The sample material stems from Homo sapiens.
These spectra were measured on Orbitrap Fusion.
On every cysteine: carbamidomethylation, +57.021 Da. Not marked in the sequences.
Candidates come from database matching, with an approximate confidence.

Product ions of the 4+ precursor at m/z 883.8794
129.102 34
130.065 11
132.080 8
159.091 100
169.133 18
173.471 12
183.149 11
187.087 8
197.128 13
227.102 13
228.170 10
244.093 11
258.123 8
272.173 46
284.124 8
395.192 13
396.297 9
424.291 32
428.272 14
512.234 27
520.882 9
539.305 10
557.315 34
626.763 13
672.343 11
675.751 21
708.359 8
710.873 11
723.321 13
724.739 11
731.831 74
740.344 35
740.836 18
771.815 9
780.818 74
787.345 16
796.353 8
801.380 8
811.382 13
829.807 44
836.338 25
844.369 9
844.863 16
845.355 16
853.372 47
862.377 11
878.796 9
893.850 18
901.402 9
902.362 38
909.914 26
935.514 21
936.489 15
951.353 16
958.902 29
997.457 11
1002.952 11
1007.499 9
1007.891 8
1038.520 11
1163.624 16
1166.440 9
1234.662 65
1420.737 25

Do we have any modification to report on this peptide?
Yes. Mods: phosphorylation on S19, phosphorylation on S21 and phosphorylation on S23.

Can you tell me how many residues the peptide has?
Length: 29 residues.

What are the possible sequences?
KVPVPEGLDLDAWINEPLS(ph)DS(ph)ES(ph)EDERPR (99%)

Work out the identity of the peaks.
y(2) = 272.17 | y(3) = 428.27 | y(4) = 557.32 | y(5) = 672.34 | y(6) = 801.38 | y(13)++ = 878.80 | b(2) = 228.17 | b(4) = 424.29 | b(9) = 935.51 | b(11) = 1163.62 | b(12) = 1234.66 | b(13) = 1420.74 | b(13)++ = 710.87 | y(4)-H2O = 539.31 | y(7)-NH3 = 951.35 | y(9)-H3PO4 = 1166.44 | y(11)-H3PO4++ = 724.74 | y(13)-H3PO4++ = 829.81 | y(16)-H3PO4++ = 1007.89 | a(4) = 396.30 | PEG internal = 284.12 | PEGLD internal = 512.23 | immonium W = 159.09

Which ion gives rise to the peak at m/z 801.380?
The ion y(6) gives the peak at m/z 801.380; it corresponds to the last 6 residues (EDERPR), charge 1+.